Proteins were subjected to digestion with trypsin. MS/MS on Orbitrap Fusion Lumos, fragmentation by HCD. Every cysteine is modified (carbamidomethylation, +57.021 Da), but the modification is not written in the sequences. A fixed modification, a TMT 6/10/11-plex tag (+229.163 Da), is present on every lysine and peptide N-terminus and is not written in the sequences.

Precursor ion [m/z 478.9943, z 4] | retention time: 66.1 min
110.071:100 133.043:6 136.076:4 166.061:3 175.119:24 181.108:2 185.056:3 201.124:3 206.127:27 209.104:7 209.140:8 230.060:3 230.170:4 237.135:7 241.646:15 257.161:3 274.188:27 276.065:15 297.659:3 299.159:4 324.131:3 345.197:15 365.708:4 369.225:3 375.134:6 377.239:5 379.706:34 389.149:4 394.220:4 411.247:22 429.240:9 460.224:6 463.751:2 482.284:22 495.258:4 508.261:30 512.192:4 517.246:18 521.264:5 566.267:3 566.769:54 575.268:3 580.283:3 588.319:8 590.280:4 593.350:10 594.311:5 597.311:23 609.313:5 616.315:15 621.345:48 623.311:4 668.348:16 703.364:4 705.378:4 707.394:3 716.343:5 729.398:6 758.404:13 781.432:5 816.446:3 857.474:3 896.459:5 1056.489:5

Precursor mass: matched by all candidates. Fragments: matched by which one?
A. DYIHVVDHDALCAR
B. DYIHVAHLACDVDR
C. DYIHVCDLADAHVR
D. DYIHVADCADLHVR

DYIHVCDLADAHVR, listed as C. Matched fragment ions of the b and y series: 11 for A, 12 for B, 23 for C and 14 for D.

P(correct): 0.99
Assigned peaks:
  175.12 y1
  274.19 y2
  411.25 y3
  206.13 y3++
  482.28 y4
  241.65 y4++
  597.31 y5
  299.16 y5++
  668.35 y6
  781.43 y7
  896.46 y8
  1056.49 y9
  345.20 b1
  508.26 b2
  621.35 b3
  758.40 b4
  379.71 b4++
  857.47 b5
  429.24 b5++
  566.77 b7++
  623.31 b8++
  716.34 b10++
  580.28 b13+++
  257.16 y2-NH3
  394.22 y3-NH3
  593.35 a3
  181.11 internal AH-CO
  209.10 internal AH
  209.14 internal HV-CO
  237.14 internal HV
  276.07 internal CD
  324.13 internal DAH
  375.13 internal VCD
  389.15 internal CDL
  512.19 internal HVCD
  110.07 imm. H
  133.04 imm. C(cam)
  136.08 imm. Y
  230.17 cleaved tag